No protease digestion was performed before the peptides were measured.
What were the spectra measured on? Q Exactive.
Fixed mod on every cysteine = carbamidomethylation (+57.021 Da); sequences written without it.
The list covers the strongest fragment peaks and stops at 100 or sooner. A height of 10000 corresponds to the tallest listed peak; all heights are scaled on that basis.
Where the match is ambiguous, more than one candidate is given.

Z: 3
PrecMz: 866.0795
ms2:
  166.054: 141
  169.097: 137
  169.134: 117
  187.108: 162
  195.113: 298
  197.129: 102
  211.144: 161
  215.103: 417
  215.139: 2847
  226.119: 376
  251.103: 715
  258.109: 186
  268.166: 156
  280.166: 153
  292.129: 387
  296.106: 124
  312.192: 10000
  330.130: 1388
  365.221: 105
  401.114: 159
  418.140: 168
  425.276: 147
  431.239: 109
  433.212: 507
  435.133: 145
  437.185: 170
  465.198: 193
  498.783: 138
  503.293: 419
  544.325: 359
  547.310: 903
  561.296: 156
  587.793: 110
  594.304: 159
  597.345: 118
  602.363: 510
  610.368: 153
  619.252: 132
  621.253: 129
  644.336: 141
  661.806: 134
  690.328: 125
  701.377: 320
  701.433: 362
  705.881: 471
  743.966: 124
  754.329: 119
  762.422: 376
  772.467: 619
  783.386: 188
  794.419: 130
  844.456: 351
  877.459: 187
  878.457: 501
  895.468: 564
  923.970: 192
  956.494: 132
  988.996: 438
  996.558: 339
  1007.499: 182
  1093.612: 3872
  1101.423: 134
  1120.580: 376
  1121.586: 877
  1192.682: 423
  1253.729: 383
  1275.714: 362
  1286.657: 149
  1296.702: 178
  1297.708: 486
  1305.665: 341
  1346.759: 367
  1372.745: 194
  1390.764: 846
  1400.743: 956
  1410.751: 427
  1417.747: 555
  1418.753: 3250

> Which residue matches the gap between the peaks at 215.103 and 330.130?
It works out to 115.027, which fits aspartate (D) (residue mass 115.027).

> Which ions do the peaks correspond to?
- y5, 503.293
- y6, 602.363
- y7, 701.433
- y8, 772.467
- y10, 996.558
- y10²⁺, 498.783
- y11, 1093.612
- y11²⁺, 547.310
- y12, 1192.682
- y14, 1410.751
- y14²⁺, 705.881
- y15²⁺, 762.422
- y17²⁺, 923.970
- b2, 215.103
- b3, 330.130
- b5, 621.253
- y13-CH4SO, 1275.714
- y14-CH4SO, 1346.759
- a2, 187.108
- int. QEC, 418.140
- int. CYL, 437.185

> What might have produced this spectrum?
VDDYQECYLAM[Oxidation]VPSHAVVARTVG (confidence 99%)

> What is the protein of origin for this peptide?
Serotransferrin (TF, Q29443, Bos taurus), residues 258 to 280.

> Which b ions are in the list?
b2, b3 and b5.